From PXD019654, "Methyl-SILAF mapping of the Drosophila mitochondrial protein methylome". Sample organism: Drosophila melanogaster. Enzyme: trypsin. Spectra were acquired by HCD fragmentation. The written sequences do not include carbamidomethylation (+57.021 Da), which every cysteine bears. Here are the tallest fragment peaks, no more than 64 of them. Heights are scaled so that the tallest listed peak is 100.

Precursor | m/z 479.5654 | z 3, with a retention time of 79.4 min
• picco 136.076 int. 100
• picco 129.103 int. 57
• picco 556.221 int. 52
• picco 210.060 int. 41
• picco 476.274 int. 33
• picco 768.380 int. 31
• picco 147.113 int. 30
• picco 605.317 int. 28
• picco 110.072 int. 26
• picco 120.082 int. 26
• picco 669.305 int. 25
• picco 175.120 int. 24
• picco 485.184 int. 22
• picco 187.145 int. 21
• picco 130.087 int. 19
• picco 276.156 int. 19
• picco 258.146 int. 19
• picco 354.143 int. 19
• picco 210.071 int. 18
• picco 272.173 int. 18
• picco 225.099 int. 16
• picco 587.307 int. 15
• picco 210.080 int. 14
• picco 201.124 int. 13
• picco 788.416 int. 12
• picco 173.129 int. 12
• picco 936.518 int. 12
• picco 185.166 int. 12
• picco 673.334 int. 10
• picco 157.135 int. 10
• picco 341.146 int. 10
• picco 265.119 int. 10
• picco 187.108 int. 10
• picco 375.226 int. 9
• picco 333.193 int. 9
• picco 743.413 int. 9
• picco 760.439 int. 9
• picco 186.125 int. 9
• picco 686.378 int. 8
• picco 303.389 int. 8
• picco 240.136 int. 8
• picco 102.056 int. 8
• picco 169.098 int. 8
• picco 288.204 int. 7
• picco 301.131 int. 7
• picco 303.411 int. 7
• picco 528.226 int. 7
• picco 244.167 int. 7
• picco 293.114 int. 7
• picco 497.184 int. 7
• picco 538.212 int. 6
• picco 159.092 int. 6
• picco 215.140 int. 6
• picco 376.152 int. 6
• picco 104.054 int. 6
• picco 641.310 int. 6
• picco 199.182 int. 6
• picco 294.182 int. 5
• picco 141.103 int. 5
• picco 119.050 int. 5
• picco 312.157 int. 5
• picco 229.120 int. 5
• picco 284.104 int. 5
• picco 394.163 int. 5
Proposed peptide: SHEMALYETVEK
How sure: very strong, 99%
Not ruled out: none close
Monoisotopic mass: 1435.6653 Da; Precursor error: +6.3 ppm; Matched intensity: 61%; Measured neutral mass: 1435.674 Da; Order not shown by the fragments: S1-H2
Peak labels: 102.056 -> immonium E | 104.054 -> immonium M | 110.072 -> immonium H | 129.103 -> y1-H2O | 130.087 -> y1-NH3 | 136.076 -> immonium Y | 147.113 -> y1 | 173.129 -> internal TV-CO | 201.124 -> internal TV | 225.099 -> b2 | 229.120 -> internal VE | 258.146 -> y2-H2O | 265.119 -> internal YE-CO | 276.156 -> y2 | 293.114 -> internal YE | 354.143 -> b3 | 375.226 -> y3 | 376.152 -> internal YET-H2O | 394.163 -> internal YET | 476.274 -> y4 | 485.184 -> b4 | 528.226 -> a5 | 538.212 -> b5-H2O | 556.221 -> b5 | 587.307 -> y5-H2O | 605.317 -> y5 | 641.310 -> a6 | 669.305 -> b6 | 768.380 -> y6